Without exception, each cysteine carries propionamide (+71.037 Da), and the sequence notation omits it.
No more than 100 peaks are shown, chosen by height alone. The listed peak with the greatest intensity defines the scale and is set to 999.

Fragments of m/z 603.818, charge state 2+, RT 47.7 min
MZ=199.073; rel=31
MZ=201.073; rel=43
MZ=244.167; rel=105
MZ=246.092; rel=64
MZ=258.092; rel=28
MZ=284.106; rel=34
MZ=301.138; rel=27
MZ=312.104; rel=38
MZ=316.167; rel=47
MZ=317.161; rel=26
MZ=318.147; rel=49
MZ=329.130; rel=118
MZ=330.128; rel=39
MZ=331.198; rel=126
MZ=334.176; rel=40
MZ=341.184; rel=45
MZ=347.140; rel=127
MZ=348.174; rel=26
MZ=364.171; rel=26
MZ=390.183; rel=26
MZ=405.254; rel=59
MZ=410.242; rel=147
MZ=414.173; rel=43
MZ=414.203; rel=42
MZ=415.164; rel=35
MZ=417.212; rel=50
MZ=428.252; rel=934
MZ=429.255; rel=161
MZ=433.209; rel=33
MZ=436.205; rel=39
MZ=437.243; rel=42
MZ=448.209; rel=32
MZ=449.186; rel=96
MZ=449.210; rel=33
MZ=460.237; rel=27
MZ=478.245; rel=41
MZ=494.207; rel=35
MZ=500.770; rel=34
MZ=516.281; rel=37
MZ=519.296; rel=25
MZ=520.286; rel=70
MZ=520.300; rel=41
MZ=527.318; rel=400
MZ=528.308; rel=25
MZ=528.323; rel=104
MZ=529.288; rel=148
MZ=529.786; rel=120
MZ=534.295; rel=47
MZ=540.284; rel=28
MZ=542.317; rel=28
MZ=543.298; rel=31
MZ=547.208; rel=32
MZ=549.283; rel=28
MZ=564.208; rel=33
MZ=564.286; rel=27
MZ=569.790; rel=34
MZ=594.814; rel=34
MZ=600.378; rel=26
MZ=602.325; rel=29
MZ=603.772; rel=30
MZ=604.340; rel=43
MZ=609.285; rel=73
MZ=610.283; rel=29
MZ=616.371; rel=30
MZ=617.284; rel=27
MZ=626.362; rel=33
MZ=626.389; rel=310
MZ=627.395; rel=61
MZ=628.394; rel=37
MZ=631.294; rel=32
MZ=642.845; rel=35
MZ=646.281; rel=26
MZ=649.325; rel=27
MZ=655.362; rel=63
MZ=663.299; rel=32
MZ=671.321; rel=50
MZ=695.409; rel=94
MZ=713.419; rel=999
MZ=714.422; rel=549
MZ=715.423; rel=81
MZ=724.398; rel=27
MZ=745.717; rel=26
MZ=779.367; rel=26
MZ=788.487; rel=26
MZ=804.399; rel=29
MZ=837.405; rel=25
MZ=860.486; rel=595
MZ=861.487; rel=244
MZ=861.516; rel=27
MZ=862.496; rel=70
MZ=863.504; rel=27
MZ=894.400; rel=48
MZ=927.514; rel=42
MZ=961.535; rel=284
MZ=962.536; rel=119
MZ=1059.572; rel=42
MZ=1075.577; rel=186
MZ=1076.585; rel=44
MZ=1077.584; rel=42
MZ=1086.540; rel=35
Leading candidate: MNTFSVVPSPK (near certain, 99%)
Calculated monoisotopic mass: 1205.6114 Da
Intensity explained: 73%
Bond coverage: 9 of 10
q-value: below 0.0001
Explained peaks:
mz,ion
244.17,y2
246.09,b2
316.17,int. FSV-H2O
329.13,b3-H2O
331.20,y3
334.18,int. FSV
347.14,b3
410.24,y4-H2O
428.25,y4
429.26,y4 isotope
494.21,b4
527.32,y5
528.32,y5 isotope
529.29,y10-H2O++
529.79,y10-H2O++ isotope
564.21,b5-NH3
594.81,precursor-H2O++
626.39,y6
627.40,y6 isotope
628.39,y6 2nd isotope
695.41,y7-H2O
713.42,y7
714.42,y7 isotope
715.42,y7 2nd isotope
779.37,b7
860.49,y8
861.49,y8 isotope
862.50,y8 2nd isotope
863.50,y8 3rd isotope
961.54,y9
962.54,y9 isotope
1075.58,y10
1076.59,y10 isotope
1077.58,y10 2nd isotope

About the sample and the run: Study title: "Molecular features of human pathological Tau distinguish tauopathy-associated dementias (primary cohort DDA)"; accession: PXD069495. Organism: Homo sapiens. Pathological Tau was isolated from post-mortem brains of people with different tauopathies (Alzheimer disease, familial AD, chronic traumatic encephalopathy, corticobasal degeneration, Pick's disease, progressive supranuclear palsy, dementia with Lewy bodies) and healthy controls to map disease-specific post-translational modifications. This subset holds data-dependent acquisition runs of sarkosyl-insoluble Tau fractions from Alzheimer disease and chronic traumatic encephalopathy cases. Experimental condition: material: cerebral cortex; clinical group: Alzheimer disease; extract: sarkosyl-insoluble fraction. Proteolytic enzyme: trypsin. Tandem mass spectra were obtained on timsTOF Pro.